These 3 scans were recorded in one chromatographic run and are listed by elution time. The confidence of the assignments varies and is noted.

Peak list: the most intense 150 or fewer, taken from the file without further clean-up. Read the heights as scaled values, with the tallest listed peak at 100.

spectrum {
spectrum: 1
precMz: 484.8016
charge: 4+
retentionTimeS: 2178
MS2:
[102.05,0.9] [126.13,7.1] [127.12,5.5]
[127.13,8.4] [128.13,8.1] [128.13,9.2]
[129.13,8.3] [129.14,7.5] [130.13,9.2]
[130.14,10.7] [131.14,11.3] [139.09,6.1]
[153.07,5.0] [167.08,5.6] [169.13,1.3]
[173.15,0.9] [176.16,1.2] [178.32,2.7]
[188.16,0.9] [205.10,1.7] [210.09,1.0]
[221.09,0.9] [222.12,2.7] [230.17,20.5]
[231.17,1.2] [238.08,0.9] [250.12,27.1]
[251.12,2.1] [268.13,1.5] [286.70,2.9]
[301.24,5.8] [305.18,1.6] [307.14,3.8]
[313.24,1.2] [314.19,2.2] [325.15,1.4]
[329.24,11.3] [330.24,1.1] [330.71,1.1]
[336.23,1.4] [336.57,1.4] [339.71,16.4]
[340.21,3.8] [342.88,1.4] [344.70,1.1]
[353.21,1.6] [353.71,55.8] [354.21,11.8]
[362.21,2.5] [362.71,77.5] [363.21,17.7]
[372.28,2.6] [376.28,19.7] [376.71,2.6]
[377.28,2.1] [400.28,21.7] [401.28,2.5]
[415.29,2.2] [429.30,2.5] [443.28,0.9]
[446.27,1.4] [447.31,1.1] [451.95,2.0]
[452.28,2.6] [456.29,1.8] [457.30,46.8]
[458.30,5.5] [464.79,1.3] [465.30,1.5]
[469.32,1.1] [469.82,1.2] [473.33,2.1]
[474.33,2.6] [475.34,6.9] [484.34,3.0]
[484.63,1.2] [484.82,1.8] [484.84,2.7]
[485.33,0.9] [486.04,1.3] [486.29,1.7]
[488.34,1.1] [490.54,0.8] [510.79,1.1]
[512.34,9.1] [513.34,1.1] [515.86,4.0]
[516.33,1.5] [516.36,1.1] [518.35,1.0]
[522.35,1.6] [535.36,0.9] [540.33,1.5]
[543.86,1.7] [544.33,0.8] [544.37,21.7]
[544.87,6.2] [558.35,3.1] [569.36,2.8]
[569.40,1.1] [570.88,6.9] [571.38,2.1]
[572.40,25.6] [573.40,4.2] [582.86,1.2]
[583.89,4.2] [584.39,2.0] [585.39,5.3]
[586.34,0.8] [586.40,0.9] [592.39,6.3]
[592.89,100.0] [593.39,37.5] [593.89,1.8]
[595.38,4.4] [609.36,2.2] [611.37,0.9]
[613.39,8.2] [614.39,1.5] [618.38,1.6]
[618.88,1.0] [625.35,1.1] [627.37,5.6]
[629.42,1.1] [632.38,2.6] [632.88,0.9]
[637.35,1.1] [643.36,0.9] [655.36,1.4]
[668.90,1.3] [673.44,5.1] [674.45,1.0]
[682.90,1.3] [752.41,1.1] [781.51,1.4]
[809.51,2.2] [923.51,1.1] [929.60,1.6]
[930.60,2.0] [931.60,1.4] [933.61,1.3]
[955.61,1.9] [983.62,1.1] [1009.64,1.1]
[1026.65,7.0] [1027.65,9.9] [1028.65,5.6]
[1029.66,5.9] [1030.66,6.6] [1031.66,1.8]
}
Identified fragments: 592.89: y7²⁺, 457.30: b3, 593.39: y7²⁺ 13C, 572.40: y3, 400.28: b2, 544.37: y6²⁺, 230.17: whole tag, 376.28: y1, 329.24: b1, 131.14: reporter, 130.14: reporter, 130.13: reporter, 128.13: reporter, 512.34: internal PGK[TMT6plex], 127.13: reporter, 129.13: reporter, 613.39: internal PGK[TMT6plex]T, 128.13: reporter, 129.14: reporter, 126.13: reporter, 475.34: y2, 544.87: y6²⁺ 13C, 139.09: internal S[Dehydrated]P-CO, 301.24: a1, 167.08: internal S[Dehydrated]P, 627.37: a5, 127.12: reporter, 458.30: b3 13C, 673.44: y4, 583.89: y7-H2O²⁺, 573.40: y3 13C, 515.86: y5²⁺, 558.35: a4, 286.70: y3²⁺, 372.28: a2, 632.38: b9²⁺, 429.30: a3, 401.28: b2 13C, 809.51: internal PGK[TMT6plex]TPV, 415.29: internal GK[TMT6plex], 377.28: y1 13C, 584.39: y7-H2O²⁺ 13C, 593.89: y7²⁺ 13C2, 516.33: internal GK[TMT6plex]T, 614.39: internal PGK[TMT6plex]T 13C, 655.36: b5, 682.90: b10²⁺, 231.17: whole tag 13C, 637.35: b5-H2O, 516.36: y5²⁺ 13C, 513.34: internal PGK[TMT6plex] 13C, 752.41: b6, 330.24: b1 13C, 674.45: y4 13C, 102.05: imm E, 632.88: b9²⁺ 13C, 535.36: y6-H2O²⁺, 586.34: b4
Call: [TMT6plex]-VAGES[Dehydrated]PPGK[TMT6plex]TPVK[TMT6plex] (75%); [TMT6plex]-VAGE[Dehydrated]SPPGK[TMT6plex]TPVK[TMT6plex] (10%)
Same sequence; the site is what is uncertain.
From protein: Alpha-protein kinase 3 (Alpk3, Q924C5)

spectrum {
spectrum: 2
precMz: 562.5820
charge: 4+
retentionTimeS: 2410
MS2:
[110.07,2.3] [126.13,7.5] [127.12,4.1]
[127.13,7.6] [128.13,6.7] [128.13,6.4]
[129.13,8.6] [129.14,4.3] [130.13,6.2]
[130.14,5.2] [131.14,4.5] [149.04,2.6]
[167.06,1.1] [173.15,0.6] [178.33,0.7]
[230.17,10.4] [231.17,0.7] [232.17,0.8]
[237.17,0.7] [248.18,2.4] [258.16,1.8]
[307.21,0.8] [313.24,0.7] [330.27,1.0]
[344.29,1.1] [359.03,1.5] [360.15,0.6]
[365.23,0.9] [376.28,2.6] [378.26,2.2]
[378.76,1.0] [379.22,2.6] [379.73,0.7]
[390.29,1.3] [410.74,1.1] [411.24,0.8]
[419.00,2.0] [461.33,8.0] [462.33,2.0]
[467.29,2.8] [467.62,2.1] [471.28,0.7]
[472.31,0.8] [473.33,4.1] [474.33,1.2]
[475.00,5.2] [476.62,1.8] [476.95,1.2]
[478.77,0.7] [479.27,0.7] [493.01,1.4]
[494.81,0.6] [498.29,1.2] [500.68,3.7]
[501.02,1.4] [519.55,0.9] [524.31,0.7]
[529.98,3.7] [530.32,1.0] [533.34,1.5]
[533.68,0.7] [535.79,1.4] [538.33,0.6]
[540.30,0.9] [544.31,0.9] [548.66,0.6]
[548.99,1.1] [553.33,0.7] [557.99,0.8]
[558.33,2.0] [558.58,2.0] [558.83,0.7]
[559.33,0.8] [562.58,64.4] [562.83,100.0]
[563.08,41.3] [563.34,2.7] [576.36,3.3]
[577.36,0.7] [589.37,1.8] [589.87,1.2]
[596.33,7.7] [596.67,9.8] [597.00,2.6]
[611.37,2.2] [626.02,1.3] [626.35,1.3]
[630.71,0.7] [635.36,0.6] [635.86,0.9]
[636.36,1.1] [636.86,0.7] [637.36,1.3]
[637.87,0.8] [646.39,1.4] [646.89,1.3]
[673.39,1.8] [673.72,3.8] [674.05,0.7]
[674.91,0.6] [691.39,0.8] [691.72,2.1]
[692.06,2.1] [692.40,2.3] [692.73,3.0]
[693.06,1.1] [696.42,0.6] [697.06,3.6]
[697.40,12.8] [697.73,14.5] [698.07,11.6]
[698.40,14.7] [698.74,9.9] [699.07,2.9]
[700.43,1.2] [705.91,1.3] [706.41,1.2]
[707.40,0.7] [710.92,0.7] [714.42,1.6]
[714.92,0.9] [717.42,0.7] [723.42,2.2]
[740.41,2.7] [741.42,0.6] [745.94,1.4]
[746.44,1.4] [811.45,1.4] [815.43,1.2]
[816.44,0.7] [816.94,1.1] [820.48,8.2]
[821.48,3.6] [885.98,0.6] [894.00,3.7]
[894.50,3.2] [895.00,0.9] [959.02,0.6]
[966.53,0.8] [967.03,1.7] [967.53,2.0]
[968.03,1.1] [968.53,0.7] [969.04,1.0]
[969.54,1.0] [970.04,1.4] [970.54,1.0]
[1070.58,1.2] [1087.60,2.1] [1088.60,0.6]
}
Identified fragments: none
Call: unidentified

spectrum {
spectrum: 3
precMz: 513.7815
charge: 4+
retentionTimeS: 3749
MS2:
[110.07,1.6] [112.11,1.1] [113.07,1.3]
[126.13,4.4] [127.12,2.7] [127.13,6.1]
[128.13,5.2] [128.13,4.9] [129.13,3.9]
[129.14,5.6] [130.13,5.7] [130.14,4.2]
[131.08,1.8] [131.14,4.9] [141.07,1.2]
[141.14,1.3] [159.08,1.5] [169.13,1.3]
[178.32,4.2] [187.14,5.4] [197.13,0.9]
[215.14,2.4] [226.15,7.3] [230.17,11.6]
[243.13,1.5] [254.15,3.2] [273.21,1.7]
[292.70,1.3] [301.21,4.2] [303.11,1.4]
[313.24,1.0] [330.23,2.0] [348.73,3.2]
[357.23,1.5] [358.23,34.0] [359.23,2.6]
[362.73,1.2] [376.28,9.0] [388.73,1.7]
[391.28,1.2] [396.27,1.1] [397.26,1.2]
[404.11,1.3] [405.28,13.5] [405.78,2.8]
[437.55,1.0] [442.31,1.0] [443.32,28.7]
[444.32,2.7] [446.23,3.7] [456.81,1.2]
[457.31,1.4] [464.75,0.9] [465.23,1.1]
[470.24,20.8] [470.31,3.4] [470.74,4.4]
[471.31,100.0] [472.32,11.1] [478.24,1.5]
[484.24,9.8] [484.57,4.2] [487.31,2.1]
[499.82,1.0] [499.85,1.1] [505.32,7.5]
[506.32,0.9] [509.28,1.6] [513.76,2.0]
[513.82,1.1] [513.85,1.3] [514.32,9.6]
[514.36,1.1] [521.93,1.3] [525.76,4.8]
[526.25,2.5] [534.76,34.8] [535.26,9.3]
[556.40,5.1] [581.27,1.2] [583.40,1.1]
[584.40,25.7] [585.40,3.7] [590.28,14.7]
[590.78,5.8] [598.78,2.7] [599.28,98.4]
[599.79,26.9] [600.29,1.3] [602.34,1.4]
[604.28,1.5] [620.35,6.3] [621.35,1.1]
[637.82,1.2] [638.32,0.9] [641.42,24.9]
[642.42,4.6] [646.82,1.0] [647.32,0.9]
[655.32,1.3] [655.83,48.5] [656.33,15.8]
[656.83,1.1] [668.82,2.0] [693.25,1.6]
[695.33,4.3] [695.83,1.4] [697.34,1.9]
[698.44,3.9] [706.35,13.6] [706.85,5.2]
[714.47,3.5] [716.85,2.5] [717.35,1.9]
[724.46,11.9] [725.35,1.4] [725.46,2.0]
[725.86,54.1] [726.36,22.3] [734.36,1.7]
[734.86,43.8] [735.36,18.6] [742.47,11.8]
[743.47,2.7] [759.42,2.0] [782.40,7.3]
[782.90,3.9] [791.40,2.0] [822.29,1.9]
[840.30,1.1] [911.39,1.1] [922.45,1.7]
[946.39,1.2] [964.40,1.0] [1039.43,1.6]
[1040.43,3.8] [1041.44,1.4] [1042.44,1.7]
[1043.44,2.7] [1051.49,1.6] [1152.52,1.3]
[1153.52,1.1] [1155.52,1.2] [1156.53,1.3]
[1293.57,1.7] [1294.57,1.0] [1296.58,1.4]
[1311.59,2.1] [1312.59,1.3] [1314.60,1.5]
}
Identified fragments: 471.31: b3, 599.28: y7²⁺, 725.86: y10-H2O²⁺, 655.83: y8²⁺, 734.86: y10²⁺, 534.76: y6²⁺, 358.23: b2, 443.32: a3, 599.79: y7²⁺ 13C, 584.40: b4, 641.42: b5, 726.36: y10-H2O²⁺ 13C, 470.24: y5²⁺, 735.36: y10²⁺ 13C, 656.33: y8²⁺ 13C, 590.28: y7-H2O²⁺, 706.35: y9²⁺, 724.46: b6-H2O, 742.47: b6, 230.17: whole tag, 472.32: b3 13C, 535.26: y6²⁺ 13C, 376.28: y1, 505.32: y2, 782.40: y11-H2O²⁺, 620.35: y3, 127.13: reporter, 590.78: y7-H2O²⁺ 13C, 130.13: reporter, 129.14: reporter, 187.14: internal TL-CO, 706.85: y9²⁺ 13C, 128.13: reporter, 556.40: a4, 128.13: reporter, 131.14: reporter, 525.76: y6-H2O²⁺, 642.42: b5 13C, 470.74: y5²⁺ 13C, 126.13: reporter, 301.21: b1, 130.14: reporter, 129.13: reporter, 782.90: y11-H2O²⁺ 13C, 585.40: b4 13C, 714.47: a6, 444.32: a3 13C, 743.47: b6 13C, 127.12: reporter, 359.23: b2 13C, 215.14: internal TL, 487.31: y2-H2O, 759.42: y4-NH3, 725.46: b6-H2O 13C, 330.23: a2, 791.40: y11²⁺, 697.34: y9-H2O²⁺, 131.08: internal GT-CO, 922.45: y5-NH3, 388.73: y4²⁺, 273.21: a1, 1051.49: y6-NH3, 509.28: parent-H2O⁴⁺, 243.13: internal LE, 159.08: internal GT, 602.34: y3-H2O, 600.29: y7²⁺ 13C2, 141.07: internal GT-H2O, 656.83: y8²⁺ 13C2, 621.35: y3 13C, 437.55: y8³⁺, 646.82: y8-H2O²⁺, 506.32: y2 13C, 197.13: internal TL-H2O
Call: [TMT6plex]-AGLLGTLEEM[Dioxidation]RDEK[TMT6plex] (90%)
Share of listed intensity explained: 84% | Backbone bonds with an ion: 13 of 13 | From protein: Myosin-4 (Myh4, Q5SX39) | Residues the ladder does not order: none

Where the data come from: Taxonomy: Mus musculus. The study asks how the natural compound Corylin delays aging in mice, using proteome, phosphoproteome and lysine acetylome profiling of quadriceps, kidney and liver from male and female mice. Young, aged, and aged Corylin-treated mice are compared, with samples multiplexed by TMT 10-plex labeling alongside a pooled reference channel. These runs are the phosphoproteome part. Sample conditions: strain: C57BL/6J; material: quadriceps muscle; extract: TiO2 phosphopeptide enrichment (acetyl-lysine flow-through); sex: male; mixed groups: young, aged, aged + Corylin, pooled reference. Protease for the digest: trypsin. What were the spectra measured on? Orbitrap Fusion Lumos.